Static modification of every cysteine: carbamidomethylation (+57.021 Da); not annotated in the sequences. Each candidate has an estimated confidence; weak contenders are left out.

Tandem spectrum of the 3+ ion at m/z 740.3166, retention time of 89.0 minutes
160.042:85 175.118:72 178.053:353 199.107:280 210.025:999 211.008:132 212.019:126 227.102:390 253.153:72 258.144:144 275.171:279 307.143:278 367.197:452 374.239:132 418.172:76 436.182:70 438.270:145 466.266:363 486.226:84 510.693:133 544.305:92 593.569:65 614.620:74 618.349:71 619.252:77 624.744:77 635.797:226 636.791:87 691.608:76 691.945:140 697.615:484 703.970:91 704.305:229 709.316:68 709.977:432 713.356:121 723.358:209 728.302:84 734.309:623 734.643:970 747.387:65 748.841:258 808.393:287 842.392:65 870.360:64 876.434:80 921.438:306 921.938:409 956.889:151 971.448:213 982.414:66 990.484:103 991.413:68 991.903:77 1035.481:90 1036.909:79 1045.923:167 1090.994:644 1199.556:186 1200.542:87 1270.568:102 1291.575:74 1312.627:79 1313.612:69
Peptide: VLNDRDEEVELCSSVECK + a potassium ion in place of a proton (+37.956 Da) (site open)
Confidence: 40%
Other candidates: none of these, probability 60%
Fragment matches: y2 307.143, y3-H2O 418.172, y3 436.182, b8 2+ 486.226, b10 2+ 619.252, y10 2+ 624.744, y6 709.316, b6 713.356, p-H2O 3+ 734.309, p-NH3 3+ 734.643, b7 842.392, b16 2+ 956.889, b8 971.448, y8 982.414, b17 2+ 1036.909

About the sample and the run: Species in the dataset: Homo sapiens and Mus musculus. The protease here was trypsin. The data come from Q Exactive.